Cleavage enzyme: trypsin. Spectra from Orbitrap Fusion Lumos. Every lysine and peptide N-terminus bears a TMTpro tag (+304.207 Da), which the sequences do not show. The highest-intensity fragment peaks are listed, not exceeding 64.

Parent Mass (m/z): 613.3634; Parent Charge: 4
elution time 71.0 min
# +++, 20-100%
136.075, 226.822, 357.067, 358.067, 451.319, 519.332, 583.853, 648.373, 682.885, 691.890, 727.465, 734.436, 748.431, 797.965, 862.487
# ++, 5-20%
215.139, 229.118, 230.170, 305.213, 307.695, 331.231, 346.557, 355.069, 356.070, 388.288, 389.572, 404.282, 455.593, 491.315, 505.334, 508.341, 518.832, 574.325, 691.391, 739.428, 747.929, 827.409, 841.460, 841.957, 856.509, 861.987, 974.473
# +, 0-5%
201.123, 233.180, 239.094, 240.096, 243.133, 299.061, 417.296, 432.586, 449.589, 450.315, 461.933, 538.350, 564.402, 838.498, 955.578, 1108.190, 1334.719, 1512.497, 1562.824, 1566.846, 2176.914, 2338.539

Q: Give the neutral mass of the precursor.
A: Result 2449.424 Da; calc: (m/z − 1.00728) × 4.

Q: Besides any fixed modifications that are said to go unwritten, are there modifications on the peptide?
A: No, none.

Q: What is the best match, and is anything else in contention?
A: VSNKEESLVEIYK
ID confidence: 99%

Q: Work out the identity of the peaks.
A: 691.89 (b7^2+), 451.32 (y1), 682.89 (b7-H2O^2+), 748.43 (b8^2+), 519.33 (b4^2+), 862.49 (b10^2+), 583.85 (b5^2+), 648.37 (b6^2+), 797.97 (b9^2+), 727.47 (y3), 136.08 (imm. Y), 856.51 (y4), 739.43 (b8-H2O^2+), 691.39 (int KEE), 404.28 (b1), 305.21 (cleaved tag), 307.70 (y2^2+), 491.32 (b2), 229.12 (int VE), 215.14 (int EI-CO), 955.58 (y5), 838.50 (y4-H2O), 201.12 (int SL), 243.13 (int EI)